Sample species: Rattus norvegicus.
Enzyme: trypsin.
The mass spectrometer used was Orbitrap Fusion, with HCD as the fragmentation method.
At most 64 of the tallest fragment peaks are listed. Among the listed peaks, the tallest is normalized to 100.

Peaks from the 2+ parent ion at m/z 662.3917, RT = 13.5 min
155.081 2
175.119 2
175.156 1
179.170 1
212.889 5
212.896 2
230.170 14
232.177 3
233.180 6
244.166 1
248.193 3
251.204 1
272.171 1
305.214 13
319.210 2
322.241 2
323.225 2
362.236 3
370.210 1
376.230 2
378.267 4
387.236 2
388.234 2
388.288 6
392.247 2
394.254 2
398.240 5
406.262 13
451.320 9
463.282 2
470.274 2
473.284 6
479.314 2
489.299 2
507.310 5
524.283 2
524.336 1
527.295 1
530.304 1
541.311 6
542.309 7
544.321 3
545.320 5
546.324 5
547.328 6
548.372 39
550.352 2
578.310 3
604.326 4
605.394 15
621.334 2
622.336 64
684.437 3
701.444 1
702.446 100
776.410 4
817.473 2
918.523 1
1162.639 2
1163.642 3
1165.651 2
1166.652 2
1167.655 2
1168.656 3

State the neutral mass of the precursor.
Evaluating 2 × (m/z − 1.00728) gives 1322.769 Da.

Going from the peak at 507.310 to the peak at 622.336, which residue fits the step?
The interval measures 115.026 and matches aspartate (D), residue mass 115.027.

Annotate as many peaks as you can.
* 451.320 = y1 +K(tmtpro)
* 548.372 = y2 +P
* 605.394 = y3 +G
* 702.446 = y4 +P
* 817.473 = y5 +D
* 918.523 = y6 +T
* 406.262 = b1 +(tmtpro)-T
* 507.310 = b2 +T
* 622.336 = b3 +D
* 776.410 = b5 +PG
* 684.437 = y4-18
* 489.299 = b2-18
* 604.326 = b3-18
* 378.267 = a1
* 479.314 = a2
* 155.081 = internal PG
* 305.214 = cleaved tag

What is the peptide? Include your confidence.
#1 (tmtpro)-TTDPGPK(tmtpro) 99%

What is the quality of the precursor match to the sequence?
Referenced to the computed m/z of 662.3918, the error is -0.2 ppm.

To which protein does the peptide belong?
SH3 and PX domain-containing protein 2B (Sh3pxd2b, M0RCP2), residues 760 to 766; number of other genes with the same peptide: 1.